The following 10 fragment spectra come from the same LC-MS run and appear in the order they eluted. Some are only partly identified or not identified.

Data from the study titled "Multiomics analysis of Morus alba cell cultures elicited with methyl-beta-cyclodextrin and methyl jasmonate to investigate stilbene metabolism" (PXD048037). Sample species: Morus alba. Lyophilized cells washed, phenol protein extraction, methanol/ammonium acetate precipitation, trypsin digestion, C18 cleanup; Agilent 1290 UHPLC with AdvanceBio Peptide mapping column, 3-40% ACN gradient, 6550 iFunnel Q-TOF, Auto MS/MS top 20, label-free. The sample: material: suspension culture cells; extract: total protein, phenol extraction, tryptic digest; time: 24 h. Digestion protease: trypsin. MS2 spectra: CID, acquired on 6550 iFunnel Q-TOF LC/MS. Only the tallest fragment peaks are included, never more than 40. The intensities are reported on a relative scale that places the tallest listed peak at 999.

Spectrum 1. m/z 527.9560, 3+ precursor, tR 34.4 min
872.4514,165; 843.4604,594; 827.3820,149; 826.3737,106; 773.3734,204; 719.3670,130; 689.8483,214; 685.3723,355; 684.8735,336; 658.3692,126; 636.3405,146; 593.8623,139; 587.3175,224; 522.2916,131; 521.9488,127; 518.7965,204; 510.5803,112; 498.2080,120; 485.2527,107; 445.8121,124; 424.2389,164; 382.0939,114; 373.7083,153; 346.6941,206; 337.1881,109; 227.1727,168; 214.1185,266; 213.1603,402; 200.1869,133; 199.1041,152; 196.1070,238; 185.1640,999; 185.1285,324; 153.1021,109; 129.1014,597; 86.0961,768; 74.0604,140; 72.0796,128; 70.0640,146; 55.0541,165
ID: unknown

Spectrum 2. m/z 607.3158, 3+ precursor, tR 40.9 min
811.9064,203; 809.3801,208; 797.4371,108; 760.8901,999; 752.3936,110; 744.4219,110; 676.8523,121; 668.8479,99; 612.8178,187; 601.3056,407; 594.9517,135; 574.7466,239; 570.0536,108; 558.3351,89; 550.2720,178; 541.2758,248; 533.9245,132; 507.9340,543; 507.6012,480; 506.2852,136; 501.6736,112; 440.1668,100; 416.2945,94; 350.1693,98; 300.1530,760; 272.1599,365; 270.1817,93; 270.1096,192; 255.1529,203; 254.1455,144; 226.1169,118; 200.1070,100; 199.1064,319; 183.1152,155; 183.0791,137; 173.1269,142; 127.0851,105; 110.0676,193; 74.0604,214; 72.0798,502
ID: [+27.9949]-VATPAQAQEVHDELRK
Certainty: speculative, 35%
Next best: none of these (fair, 65%)
Explained peaks: {"72.0798": "imm V", "74.0604": "y1++", "199.1064": "b2+", "272.1599": "a3+", "300.1530": "b3+", "416.2945": "y3+", "541.2758": "y14+++", "601.3056": "precursor-H2O+++", "612.8178": "y10++", "676.8523": "y11++", "752.3936": "y13-NH3++", "760.8901": "y13++", "797.4371": "y6+"}

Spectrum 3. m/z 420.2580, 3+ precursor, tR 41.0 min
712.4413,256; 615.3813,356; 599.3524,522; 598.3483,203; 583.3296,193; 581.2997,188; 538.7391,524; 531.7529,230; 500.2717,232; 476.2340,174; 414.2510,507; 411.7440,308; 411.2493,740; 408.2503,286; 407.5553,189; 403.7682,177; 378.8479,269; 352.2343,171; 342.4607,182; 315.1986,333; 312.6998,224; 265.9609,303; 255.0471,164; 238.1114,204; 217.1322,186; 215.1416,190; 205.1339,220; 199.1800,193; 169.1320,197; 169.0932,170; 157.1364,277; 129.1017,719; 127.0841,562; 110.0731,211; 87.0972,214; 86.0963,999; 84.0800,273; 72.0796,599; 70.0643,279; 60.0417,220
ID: not identified

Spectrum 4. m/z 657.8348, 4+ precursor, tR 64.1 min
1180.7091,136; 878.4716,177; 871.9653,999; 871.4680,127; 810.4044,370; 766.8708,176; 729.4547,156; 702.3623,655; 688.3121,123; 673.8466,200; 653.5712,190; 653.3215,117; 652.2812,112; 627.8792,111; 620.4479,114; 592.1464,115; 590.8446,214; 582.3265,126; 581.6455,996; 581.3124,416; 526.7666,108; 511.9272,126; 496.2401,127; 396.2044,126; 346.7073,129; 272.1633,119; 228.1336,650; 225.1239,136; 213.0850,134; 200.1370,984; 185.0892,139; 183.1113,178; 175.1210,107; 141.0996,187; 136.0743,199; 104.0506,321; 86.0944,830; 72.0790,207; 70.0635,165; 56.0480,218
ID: LQHDLISAMSEGSEANSEVAE[+14.0157]LKR
Certainty: speculative, 25%
Next best: LQHDLISAMSEGSEANSEVAELK[+14.0157]R (speculative, 10%); none of these (fair, 65%)
These differ only in where the modification sits.
Explained peaks under the best match: {"72.0790": "imm V", "86.0944": "imm L/I", "104.0506": "imm M", "175.1210": "y1+", "200.1370": "y3-NH3++", "225.1239": "b2-NH3+", "653.3215": "precursor-H2O++++", "653.5712": "precursor-NH3++++", "673.8466": "y12++", "702.3623": "y13++", "729.4547": "y6+", "766.8708": "y14++", "810.4044": "y15++", "878.4716": "b8+"}

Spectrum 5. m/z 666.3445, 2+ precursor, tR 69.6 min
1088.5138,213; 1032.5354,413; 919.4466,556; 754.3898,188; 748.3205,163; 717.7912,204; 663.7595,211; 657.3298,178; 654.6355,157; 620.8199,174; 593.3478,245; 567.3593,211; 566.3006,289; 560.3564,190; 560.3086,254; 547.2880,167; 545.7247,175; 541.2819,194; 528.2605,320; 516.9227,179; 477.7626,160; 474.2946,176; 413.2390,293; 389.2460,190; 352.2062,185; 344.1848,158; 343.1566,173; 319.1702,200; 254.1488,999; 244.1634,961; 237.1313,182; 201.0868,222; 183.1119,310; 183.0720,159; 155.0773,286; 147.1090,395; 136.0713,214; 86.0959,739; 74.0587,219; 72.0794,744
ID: unknown

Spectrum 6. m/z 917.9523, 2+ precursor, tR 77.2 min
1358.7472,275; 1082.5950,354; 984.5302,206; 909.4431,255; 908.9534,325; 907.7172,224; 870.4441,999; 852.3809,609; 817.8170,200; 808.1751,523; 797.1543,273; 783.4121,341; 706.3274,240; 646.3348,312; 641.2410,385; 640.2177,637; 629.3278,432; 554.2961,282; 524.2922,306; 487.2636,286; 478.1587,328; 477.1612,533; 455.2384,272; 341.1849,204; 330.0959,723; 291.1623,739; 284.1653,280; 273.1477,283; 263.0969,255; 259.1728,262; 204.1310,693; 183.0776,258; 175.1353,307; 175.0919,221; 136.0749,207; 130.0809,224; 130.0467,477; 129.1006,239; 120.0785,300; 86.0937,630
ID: [+27.9949]-GEDFYLVLSHNQLSGK
Certainty: good, 90%
PTMs: formylation on the N-terminus
Mass error: +0.2 ppm
Backbone bonds with an ion: 9 of 15
From protein: Polygalacturonase inhibitor (L484_028058, W9SID6)
Explained peaks: {"86.0937": "imm L/I", "120.0785": "imm F", "129.1006": "y1-H2O+", "136.0749": "imm Y", "204.1310": "y2+", "291.1623": "y3+", "330.0959": "b3+", "477.1612": "b4+", "629.3278": "y6-NH3+", "640.2177": "b5+", "783.4121": "y7+", "852.3809": "b7+", "870.4441": "y8+", "908.9534": "precursor-H2O++", "909.4431": "precursor-NH3++", "1082.5950": "y10+", "1358.7472": "y12+"}

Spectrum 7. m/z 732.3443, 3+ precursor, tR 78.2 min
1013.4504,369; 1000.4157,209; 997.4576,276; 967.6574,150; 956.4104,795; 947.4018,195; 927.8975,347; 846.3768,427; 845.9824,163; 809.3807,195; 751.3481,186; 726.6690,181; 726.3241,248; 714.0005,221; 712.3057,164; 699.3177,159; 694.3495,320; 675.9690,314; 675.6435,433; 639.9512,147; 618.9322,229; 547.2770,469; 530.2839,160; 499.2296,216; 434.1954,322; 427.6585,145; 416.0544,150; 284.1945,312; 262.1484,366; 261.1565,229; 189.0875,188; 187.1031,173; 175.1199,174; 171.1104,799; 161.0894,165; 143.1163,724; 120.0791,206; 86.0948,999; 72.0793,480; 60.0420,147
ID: GILGYTEEDVVSTDFIGDSR + a sodium ion in place of a proton (+21.982 Da) (site open)
Certainty: good, 90%
From protein: glyceraldehyde-3-phosphate dehydrogenase (phosphorylating) (g3pdh, A0A1S6PVK8)
Explained peaks: {"72.0793": "imm V", "86.0948": "imm L/I", "120.0791": "imm F", "143.1163": "a2+", "161.0894": "int(ST-CO)", "171.1104": "b2+", "175.1199": "y1+", "189.0875": "int(ST)", "261.1565": "int(FI)", "262.1484": "y2+", "284.1945": "b3+", "434.1954": "y4+", "499.2296": "y9++", "547.2770": "y5+", "694.3495": "y6+", "726.3241": "precursor-H2O+++", "726.6690": "precursor-NH3+++", "809.3807": "y7+", "846.3768": "y15++", "927.8975": "y16++", "947.4018": "y17-H2O++", "956.4104": "y17++", "997.4576": "y9+", "1000.4157": "b9+"}

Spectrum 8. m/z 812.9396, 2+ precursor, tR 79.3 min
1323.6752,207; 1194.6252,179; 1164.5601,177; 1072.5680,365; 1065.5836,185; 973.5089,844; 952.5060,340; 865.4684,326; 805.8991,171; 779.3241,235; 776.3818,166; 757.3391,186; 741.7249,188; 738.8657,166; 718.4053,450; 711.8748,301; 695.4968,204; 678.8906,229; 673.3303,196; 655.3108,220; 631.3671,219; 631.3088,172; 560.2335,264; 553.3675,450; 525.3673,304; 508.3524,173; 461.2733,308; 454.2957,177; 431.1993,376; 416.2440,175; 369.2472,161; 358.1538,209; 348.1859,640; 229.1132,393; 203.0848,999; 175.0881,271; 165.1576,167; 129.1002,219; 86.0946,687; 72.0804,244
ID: AMVKELSFSGILSNK isolated at M+1
Certainty: good, 90%
PTMs: none
Backbone bonds with an ion: 9 of 14
From protein: Pectin acetylesterase (L484_021346, W9SIN9)
Explained peaks: {"72.0804": "imm V", "86.0946": "imm L/I", "129.1002": "y1-H2O+", "175.0881": "a2+", "203.0848": "b2+", "348.1859": "y3+", "461.2733": "y4+", "631.3671": "y6+", "718.4053": "y7+", "865.4684": "y8+", "952.5060": "y9+", "1065.5836": "y10+", "1194.6252": "y11+"}

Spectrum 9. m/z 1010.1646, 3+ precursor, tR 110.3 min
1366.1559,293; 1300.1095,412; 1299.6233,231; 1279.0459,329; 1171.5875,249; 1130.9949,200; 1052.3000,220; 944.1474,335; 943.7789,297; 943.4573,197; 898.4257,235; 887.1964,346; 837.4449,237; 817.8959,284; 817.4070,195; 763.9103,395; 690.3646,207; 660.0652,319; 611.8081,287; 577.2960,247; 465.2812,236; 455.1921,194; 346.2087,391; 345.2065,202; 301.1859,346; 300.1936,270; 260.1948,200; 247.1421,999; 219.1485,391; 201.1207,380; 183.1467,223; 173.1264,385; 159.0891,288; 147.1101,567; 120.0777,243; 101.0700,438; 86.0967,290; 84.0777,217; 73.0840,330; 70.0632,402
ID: TVVMQSTIGDLIDPAGWAEWDKDFALK, carrying a sodium ion in place of a proton (+21.982 Da) at an undetermined site
Certainty: tentative, 40%
Next best: none of these (tentative, 60%)
Explained peaks: {"70.0632": "imm P", "86.0967": "imm L/I", "101.0700": "imm Q", "147.1101": "y1+", "159.0891": "imm W", "173.1264": "a2+", "201.1207": "b2+", "260.1948": "y2+", "300.1936": "b3+", "611.8081": "y10++", "817.4070": "y14++", "943.4573": "y25+++", "1299.6233": "y23++"}

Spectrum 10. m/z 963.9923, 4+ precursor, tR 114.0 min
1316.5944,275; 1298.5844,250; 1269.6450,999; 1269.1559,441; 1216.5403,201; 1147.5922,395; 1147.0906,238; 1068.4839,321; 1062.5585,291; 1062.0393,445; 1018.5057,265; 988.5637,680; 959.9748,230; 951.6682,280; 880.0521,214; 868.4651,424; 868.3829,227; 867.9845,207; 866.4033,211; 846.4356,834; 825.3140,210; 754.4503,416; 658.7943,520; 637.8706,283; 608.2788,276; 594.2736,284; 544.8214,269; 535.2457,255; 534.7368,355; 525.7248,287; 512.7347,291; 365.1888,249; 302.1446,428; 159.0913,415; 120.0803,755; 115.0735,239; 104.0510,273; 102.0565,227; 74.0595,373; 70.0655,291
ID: unidentified